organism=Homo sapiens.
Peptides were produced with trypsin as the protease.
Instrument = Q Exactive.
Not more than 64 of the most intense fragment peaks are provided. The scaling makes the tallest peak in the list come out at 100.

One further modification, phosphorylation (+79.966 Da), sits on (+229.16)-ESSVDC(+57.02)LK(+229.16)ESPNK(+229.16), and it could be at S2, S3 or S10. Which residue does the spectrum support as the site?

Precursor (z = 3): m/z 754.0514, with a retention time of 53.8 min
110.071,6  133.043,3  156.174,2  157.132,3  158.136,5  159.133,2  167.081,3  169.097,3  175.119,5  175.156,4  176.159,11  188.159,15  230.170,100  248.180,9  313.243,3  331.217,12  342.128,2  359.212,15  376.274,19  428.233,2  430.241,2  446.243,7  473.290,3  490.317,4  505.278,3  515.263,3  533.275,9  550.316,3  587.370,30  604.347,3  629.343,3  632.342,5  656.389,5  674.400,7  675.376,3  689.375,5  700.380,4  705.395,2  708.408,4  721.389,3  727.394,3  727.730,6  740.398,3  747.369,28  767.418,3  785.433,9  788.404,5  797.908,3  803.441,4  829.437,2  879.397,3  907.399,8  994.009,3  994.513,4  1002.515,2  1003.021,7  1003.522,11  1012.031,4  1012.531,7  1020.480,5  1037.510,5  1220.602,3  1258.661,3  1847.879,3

Localization to S10 is in line with b3 at 533.275, b5 at 747.369 and b6 at 907.399; localization to S3 is not. With the modification on S10 there is a fit to b3 at 533.275, b5 at 747.369 and b6 at 907.399; with it on S2 there is not. S10 is the site: (+229.16)-ESSVDC(+57.02)LK(+229.16)ES(+79.97)PNK(+229.16).

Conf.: 99%
Peak annotations:
133.043 → imm. C(cam)
230.170 → intact tag
331.217 → a1
359.212 → b1
376.274 → y1
428.233 → b2-H2O
446.243 → b2
473.290 → y2-NH3
490.317 → y2
505.278 → a3
515.263 → b3-H2O
533.275 → b3
587.370 → y3
604.347 → a4
632.342 → b4
656.389 → y4-H3PO4
689.375 → b8++
708.408 → y8-H3PO4++
721.389 → precursor-H3PO4+++
747.369 → b5
785.433 → y5-H3PO4
788.404 → b10-H3PO4++
907.399 → b6
1020.480 → b7